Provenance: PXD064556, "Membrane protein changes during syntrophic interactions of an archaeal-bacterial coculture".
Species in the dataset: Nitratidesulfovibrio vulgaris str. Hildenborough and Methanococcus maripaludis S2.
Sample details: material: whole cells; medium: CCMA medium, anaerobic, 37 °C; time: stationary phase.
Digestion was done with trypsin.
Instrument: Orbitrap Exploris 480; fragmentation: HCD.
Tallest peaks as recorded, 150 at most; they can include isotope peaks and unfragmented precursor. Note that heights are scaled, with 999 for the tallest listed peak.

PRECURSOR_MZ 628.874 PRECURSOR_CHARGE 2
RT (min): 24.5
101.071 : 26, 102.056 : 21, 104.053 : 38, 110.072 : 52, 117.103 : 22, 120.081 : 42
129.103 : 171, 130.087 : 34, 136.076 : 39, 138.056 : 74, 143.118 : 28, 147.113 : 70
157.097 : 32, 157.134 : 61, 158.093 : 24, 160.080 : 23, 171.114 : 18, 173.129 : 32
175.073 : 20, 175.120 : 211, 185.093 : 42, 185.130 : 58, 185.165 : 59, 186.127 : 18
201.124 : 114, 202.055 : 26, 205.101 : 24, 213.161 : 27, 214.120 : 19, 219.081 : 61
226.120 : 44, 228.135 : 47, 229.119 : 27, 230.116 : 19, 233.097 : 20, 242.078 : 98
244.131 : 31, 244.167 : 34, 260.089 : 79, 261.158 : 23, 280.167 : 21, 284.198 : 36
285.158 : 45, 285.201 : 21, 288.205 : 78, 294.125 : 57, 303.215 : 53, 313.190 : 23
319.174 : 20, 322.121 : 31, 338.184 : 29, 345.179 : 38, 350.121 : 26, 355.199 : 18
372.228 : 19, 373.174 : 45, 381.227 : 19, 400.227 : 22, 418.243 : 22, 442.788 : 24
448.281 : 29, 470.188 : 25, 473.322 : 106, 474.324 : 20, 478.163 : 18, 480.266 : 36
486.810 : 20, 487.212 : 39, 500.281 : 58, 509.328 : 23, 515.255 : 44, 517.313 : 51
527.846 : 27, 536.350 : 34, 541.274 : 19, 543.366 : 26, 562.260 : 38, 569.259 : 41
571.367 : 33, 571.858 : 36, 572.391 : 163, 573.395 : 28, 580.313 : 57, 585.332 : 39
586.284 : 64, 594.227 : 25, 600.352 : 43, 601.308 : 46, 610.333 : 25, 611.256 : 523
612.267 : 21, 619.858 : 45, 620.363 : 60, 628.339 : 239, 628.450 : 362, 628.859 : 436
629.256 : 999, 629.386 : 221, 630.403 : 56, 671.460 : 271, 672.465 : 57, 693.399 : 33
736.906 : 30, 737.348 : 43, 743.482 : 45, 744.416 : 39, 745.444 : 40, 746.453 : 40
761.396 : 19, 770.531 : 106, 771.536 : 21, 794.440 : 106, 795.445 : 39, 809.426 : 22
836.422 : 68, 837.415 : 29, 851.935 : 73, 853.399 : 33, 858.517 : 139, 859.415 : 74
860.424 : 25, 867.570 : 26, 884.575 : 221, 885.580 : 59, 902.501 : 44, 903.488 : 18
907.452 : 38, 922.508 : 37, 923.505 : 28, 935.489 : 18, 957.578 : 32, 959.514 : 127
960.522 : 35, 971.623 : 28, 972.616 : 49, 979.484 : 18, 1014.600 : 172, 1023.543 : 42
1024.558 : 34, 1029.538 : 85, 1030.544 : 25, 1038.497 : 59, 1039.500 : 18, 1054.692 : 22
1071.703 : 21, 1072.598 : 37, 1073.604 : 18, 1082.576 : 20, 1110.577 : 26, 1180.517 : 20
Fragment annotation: 147.113 y1; 303.215 y2; 473.322 y4; 572.391 y5; 671.460 y6; 770.531 y7; 884.575 y8; 442.788 y8^2; 1054.692 y10; 527.846 y10^2; 571.367 y11^2; 260.089 b3; 373.174 b4; 487.212 b5; 586.284 b6; 129.103 y1-H2O; 130.087 y1-NH3; 242.078 b3-H2O; 470.188 b5-NH3; 569.259 b6-NH3; 175.073 a2; 345.179 a4; 620.363 p-NH3^2; 285.158 int GLN; 313.190 int NVV; 474.324 y4 isotope; 573.395 y5 isotope; 672.465 y6 isotope; 771.536 y7 isotope; 885.580 y8 isotope
Assignment: DSGLNVVVGLRK
Match confidence: almost certain, 99%
Modifications: none
Elemental formula: C54H97N17O17
Matched intensity: 22%
From protein: Ketol-acid reductoisomerase (NADP(+)) (ilvC, Q6LZH4)
Measured neutral mass: 1255.733 Da
Further peaks fit a co-eluting peptide: DKGVDLIVVGSR/2 at m/z 629.37, with 175.120 y1; 244.131 b2; 319.174 y3; 418.243 y4; 517.313 y5; 743.482 y7; 957.578 y9; 1014.600 y10